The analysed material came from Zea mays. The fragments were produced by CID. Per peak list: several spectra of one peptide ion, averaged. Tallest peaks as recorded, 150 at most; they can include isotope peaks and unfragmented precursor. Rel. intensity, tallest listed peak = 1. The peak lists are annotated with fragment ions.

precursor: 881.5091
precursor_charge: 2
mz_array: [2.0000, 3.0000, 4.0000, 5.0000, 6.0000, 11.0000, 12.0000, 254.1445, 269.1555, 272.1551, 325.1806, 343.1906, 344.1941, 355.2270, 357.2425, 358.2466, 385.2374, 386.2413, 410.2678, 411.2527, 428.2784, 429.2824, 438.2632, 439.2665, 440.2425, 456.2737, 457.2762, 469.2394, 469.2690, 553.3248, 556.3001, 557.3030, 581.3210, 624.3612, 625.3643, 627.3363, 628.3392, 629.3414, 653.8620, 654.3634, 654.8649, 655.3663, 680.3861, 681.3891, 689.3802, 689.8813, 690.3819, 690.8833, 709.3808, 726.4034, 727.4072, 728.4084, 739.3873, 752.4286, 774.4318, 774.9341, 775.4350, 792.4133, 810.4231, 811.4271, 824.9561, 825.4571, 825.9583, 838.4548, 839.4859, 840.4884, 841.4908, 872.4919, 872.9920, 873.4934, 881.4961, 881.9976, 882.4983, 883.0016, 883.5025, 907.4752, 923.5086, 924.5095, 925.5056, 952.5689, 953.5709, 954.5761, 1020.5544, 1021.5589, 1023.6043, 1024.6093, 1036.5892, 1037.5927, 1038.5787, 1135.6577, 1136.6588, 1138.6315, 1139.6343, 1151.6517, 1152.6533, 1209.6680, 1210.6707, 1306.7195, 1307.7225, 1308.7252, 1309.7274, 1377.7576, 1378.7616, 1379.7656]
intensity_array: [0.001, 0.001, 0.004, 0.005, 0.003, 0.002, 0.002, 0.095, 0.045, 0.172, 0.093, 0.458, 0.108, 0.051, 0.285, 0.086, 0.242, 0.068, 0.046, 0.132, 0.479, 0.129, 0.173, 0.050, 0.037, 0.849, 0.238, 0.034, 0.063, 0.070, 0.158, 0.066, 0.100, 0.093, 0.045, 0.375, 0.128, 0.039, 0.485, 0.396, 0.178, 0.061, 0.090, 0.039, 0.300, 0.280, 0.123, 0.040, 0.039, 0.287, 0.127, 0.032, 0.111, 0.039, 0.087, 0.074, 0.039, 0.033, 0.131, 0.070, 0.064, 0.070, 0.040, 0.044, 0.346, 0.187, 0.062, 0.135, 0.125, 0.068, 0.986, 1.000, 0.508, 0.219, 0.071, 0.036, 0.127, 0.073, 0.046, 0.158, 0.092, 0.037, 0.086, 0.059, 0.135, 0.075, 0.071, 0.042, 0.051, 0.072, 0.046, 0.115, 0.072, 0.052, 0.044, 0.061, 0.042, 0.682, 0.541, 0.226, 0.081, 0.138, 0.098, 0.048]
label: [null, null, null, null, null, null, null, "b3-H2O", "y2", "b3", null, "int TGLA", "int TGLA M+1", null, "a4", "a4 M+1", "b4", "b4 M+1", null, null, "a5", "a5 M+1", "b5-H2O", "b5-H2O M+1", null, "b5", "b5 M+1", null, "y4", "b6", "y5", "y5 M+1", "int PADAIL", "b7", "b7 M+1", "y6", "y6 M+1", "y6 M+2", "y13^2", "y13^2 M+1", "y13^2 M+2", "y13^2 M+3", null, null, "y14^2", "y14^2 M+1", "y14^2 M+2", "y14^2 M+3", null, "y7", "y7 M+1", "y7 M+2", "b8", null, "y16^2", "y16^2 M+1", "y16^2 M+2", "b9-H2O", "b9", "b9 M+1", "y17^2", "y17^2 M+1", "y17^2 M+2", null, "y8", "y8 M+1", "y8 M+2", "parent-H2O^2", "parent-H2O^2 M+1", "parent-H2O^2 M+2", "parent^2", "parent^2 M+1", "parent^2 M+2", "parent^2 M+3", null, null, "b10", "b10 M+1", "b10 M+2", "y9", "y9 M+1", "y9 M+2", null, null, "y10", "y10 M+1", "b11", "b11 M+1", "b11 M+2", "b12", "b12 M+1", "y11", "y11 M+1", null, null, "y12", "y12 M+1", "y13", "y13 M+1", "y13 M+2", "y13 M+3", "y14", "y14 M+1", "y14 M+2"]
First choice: LTGLAPADAILVASSILH (prob. 99%)
PTMs: none | Elemental formula: C80H136N20O24 | Intensity explained: 93%